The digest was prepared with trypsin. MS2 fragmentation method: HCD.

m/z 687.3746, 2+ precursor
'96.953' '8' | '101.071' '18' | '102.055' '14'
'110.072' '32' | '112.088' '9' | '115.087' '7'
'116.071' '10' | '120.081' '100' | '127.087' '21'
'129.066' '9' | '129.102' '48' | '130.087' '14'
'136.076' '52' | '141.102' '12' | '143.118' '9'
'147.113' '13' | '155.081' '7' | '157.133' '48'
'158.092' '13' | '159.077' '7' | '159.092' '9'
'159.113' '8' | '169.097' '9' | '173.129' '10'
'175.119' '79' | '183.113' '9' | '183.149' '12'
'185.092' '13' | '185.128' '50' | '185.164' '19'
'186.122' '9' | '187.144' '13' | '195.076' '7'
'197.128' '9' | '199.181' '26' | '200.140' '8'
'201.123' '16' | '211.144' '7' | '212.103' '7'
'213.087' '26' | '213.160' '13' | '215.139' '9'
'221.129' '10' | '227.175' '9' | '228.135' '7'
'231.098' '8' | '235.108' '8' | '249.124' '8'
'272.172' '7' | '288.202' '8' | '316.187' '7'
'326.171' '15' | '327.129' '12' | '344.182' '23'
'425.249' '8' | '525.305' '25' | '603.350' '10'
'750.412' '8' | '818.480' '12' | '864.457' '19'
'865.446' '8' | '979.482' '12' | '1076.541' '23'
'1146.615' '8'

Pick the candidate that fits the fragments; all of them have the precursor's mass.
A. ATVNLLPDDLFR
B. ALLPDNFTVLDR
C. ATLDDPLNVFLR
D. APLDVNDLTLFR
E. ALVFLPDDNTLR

Best fit: B
Matched b and y ion counts: 1 for A, 7 for B, 2 for C, 2 for D and 3 for E.

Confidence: high
Peak identities:
mz,ion
175.119,y1
603.350,y5
750.412,y6
864.457,y7
979.482,y8
1076.541,y9
185.128,b2
158.092,y1-NH3
157.133,a2
326.171,internal LPD
327.129,internal PDN
112.088,imm R-NH3
120.081,imm F